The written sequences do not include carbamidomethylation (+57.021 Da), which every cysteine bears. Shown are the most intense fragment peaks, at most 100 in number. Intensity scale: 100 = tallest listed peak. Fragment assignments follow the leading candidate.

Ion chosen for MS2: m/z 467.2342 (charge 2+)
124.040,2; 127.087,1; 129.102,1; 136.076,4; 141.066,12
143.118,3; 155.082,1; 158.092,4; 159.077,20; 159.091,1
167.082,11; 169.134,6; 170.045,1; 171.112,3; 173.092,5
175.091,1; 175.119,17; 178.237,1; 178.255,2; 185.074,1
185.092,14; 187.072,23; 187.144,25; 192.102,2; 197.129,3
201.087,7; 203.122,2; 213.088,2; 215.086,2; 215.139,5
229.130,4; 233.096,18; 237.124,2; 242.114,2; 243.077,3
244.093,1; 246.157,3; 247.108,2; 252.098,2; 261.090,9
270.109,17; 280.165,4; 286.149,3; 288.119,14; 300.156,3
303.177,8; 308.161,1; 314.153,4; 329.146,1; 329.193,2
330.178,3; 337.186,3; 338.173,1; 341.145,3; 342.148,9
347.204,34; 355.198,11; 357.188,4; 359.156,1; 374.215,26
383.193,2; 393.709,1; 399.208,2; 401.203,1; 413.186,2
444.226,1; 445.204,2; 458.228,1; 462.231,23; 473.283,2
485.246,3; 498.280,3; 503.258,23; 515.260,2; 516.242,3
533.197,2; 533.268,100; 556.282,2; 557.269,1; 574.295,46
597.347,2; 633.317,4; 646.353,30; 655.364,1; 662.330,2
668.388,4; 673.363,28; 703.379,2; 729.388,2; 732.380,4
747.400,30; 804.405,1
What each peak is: 175.119 [y1], 246.157 [y2], 347.204 [y3], 462.231 [y4], 533.268 [y5], 646.353 [y6], 747.400 [y7], 187.072 [b2], 288.119 [b3], 401.203 [b4], 158.092 [y1-NH3], 229.130 [y2-NH3], 329.193 [y3-H2O], 330.178 [y3-NH3], 445.204 [y4-NH3], 515.260 [y5-H2O], 516.242 [y5-NH3], 729.388 [y7-H2O], 270.109 [b3-H2O], 383.193 [b4-H2O], 159.077 [a2], 458.228 [prec-H2O^2], 155.082 [TA-H2O internal], 173.092 [TA internal], 187.144 [TI-CO internal], 197.129 [TI-H2O internal], 215.139 [TI internal], 300.156 [IAD internal], 359.156 [ADTA internal]
Candidate: GETIADTAR
ID confidence: very strong
Mods: none; Elemental formula: C37H64N12O16; Monoisotopic mass: 932.4563 Da; Matched intensity: 53%; Cleavages seen: 7 of 8; Measured neutral mass: 932.454 Da; Stretches of unproven order: G1-E2
Further peaks fit a co-eluting peptide: EMVAEAGAR (2+), giving 261.090 [b2], 303.177 [y3], 374.215 [y4], 503.258 [y5], 574.295 [y6], 673.363 [y7], 804.405 [y8]

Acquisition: Organism: Moorella thermoacetica ATCC 39073. Proteomics of the Moorella thermoacetica-CdS photosynthetic biohybrid system, aiming to clarify electron transport, CO2 fixation and energy production. Sample conditions: strain: ATCC 39073. The protein sample was treated with trypsin for digestion. Recorded with HCD fragmentation (instrument: Orbitrap Fusion Lumos).